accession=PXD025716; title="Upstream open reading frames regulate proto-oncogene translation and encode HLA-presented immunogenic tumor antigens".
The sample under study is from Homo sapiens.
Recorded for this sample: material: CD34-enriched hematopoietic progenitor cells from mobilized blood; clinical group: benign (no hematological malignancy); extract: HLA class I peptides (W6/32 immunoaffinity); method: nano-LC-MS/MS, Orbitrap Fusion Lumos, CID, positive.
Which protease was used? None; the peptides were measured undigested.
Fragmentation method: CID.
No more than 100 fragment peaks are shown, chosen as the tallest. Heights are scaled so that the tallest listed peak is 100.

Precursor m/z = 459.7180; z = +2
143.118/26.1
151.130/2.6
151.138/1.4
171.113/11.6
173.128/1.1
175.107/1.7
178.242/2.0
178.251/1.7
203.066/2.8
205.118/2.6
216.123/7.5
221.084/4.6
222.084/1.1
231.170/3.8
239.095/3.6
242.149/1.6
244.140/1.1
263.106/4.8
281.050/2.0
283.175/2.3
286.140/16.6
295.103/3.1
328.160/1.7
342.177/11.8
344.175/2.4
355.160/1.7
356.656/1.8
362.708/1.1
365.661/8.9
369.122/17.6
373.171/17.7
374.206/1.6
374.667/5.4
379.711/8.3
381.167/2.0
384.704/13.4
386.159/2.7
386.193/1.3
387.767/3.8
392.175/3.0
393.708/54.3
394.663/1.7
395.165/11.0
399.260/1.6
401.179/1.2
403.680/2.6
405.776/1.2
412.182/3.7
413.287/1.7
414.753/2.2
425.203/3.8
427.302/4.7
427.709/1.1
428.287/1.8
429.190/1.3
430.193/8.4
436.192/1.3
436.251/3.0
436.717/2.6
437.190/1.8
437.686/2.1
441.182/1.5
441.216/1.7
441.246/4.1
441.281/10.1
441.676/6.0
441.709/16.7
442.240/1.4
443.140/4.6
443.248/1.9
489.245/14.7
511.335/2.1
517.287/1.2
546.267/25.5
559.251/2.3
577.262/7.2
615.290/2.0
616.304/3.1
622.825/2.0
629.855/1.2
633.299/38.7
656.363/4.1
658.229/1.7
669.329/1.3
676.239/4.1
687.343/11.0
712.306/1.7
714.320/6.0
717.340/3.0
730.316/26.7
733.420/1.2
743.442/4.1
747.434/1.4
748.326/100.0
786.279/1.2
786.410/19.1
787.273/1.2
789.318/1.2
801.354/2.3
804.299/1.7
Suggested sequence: GLDSGFHSV
Match confidence: 0.99
Chemical formula: C40H59N11O14 | Theoretical neutral mass: 917.4243 Da | Source protein: Leucine-rich repeat and calponin homology domain-containing protein 4 (LRCH4, O75427) | Organism: Homo sapiens
Annotation: 748.326 [y7], 633.299 [y6], 730.316 [y7-H2O], 143.118 [a2], 546.267 [y5], 373.171 [b4], 286.140 [b3], 489.245 [y4], 342.177 [y3], 171.113 [b2], 365.661 [y7-H2O 2+], 430.193 [b5], 577.262 [b6], 714.320 [b7], 374.667 [y7 2+], 412.182 [b5-H2O], 392.175 [b8-H2O 2+], 203.066 [int. DS], 205.118 [y2], 559.251 [b6-H2O], 801.354 [b8], 615.290 [y6-H2O], 355.160 [b4-H2O], 429.190 [int. SGFH], 401.179 [b8 2+]